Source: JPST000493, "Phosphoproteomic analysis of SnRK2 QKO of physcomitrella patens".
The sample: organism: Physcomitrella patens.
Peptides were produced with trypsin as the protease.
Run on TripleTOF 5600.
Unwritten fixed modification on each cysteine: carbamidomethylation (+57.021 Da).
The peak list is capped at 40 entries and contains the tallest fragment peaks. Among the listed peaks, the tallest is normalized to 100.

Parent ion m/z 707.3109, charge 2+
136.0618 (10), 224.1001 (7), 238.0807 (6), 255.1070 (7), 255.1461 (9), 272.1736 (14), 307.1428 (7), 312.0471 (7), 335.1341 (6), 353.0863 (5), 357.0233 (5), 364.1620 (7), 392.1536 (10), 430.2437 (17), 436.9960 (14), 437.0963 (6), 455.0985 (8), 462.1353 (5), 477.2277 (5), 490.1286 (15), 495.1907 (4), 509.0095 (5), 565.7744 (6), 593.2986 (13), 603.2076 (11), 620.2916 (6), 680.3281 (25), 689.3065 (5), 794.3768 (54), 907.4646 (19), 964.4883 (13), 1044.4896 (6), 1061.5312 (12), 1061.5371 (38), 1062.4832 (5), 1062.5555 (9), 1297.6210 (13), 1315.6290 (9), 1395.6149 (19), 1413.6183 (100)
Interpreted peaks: {"y2": 272.1736, "y4": 430.2437, "y5": 593.2986, "y6": 680.3281, "y7": 794.3768, "y8": 907.4646, "y9": 964.4883, "y10": 1061.5371, "b3": 353.0863, "y2-NH3": 255.1461, "y11-H3PO4++": 565.7744, "b3-H3PO4": 255.1070, "b5-NH3": 490.1286, "b6-NH3": 603.2076, "b11-H3PO4": 1044.4896, "prec": 1413.6183}
Best match: QGS[Phospho]PGLNSYSAPR 99%
PTMs: phosphorylation on S3
Elemental formula: C56H89N18O23P
Calculated monoisotopic mass: 1412.6086 Da
Precursor error: -0.9 ppm
Cleavages seen: 8 of 12
Neutral mass: 1412.607 Da
Order not shown by the fragments: Q1-S3, S10-A11, P12-R13